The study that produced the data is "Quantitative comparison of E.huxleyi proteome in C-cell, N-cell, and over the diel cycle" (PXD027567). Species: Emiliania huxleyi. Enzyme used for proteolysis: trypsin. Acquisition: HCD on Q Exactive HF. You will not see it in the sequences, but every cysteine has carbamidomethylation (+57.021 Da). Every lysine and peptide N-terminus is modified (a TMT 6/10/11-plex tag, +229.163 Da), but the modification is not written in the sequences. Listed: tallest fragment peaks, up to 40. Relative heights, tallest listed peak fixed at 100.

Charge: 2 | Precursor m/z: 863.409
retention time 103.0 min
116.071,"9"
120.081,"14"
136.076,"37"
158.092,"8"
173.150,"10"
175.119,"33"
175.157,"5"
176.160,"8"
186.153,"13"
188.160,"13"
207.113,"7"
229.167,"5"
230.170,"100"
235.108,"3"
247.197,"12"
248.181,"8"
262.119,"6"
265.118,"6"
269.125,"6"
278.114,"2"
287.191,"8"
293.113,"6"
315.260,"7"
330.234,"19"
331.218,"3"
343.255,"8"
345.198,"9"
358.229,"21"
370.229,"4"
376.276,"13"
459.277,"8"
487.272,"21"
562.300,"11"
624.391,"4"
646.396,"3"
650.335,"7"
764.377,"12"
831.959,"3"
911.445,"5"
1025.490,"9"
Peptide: QEYNFNYAYER (confidence 99%)
Formula: C76[13C]4H109N18[15N]O24 | Calculated mass: 1724.7997 Da | Bonds covered: 7 of 10 | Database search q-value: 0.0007 | Measured neutral mass: 1724.803 Da
Peak labels: 175.119 -> y1 +R, 358.229 -> b1 +Q, 487.272 -> b2 +E, 650.335 -> b3 +Y, 764.377 -> b4 +N, 911.445 -> b5 +F, 1025.490 -> b6 +N, 158.092 -> y1-NH3, 330.234 -> a1, 459.277 -> a2, 207.113 -> int(YA-CO), 235.108 -> int(YA), 262.119 -> int(NF), 265.118 -> int(EY-CO), 278.114 -> int(YN), 293.113 -> int(EY), 120.081 -> imm F, 136.076 -> imm Y, 230.170 -> cleaved tag